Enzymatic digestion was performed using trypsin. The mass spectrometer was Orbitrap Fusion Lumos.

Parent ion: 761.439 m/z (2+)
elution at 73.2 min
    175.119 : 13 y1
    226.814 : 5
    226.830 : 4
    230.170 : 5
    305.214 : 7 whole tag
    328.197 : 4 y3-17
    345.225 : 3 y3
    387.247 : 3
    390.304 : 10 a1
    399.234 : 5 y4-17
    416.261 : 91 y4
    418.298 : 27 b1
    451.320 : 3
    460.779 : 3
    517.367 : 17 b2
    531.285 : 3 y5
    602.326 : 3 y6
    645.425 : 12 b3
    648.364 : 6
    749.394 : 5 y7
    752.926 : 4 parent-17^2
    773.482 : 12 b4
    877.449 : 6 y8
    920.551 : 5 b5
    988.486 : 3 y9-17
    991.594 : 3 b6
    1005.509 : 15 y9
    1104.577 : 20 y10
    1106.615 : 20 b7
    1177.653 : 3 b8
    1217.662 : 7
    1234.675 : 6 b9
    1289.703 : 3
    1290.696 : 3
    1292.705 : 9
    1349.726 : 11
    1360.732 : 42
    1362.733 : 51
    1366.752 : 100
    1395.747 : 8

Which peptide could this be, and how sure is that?
[+304.2071]-LVQQFADAGIR
Estimated probability: 99%